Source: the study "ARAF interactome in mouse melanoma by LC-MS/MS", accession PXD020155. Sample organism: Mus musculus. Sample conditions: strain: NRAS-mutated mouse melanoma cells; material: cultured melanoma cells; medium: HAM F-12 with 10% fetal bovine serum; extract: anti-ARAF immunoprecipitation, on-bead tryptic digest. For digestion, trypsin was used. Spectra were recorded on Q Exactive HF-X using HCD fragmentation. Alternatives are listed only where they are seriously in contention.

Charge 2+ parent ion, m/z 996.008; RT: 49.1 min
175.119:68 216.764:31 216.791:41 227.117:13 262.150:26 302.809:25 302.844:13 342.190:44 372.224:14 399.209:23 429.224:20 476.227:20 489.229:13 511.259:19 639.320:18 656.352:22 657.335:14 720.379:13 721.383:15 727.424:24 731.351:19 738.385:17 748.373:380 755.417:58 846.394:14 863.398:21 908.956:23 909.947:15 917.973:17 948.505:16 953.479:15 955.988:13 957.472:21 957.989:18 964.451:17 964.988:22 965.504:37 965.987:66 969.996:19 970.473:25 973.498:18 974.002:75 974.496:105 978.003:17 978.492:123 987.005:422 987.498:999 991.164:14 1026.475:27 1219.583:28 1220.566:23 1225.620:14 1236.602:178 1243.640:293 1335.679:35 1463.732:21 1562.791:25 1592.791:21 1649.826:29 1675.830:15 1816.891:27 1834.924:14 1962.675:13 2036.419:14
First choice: QGRSVQVPIYDFTTHSR, probability 99%
Calculated monoisotopic mass: 1990.0021 Da; Matched intensity: 75%; Bond coverage: 11 of 16; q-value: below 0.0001; Taxon: Mus musculus; Stretches of unproven order: Q1-R3, P8-I9, F12-T14
Labelled peaks:
175.119 68 y1
216.764 31 ?
216.791 41 ?
227.117 13 ?
262.150 26 y2
302.809 25 ?
302.844 13 ?
342.190 44 b3
372.224 14 ?
399.209 23 y3
429.224 20 b4
476.227 20 ?
489.229 13 ?
511.259 19 b5-NH3
639.320 18 b6-NH3
656.352 22 b6
657.335 14 ?
720.379 13 ?
721.383 15 ?
727.424 24 a7
731.351 19 y6-NH3
738.385 17 b7-NH3
748.373 380 y6
755.417 58 b7
846.394 14 ?
863.398 21 y7
908.956 23 b16(2+)
909.947 15 ?
917.973 17 ?
948.505 16 ?
953.479 15 ?
955.988 13 ?
957.472 21 ?
957.989 18 ?
964.451 17 ?
964.988 22 ?
965.504 37 ?
965.987 66 ?
969.996 19 ?
970.473 25 ?
973.498 18 ?
974.002 75 ?
974.496 105 ?
978.003 17 ?
978.492 123 ?
987.005 422 parent-H2O(2+)
987.498 999 parent-NH3(2+)
991.164 14 ?
1026.475 27 y8
1219.583 28 y10-NH3
1220.566 23 ?
1225.620 14 b11-H2O
1236.602 178 y10
1243.640 293 b11
1335.679 35 y11
1463.732 21 y12
1562.791 25 y13
1592.791 21 b14
1649.826 29 y14
1675.830 15 ?
1816.891 27 b16
1834.924 14 ?
1962.675 13 ?
2036.419 14 ?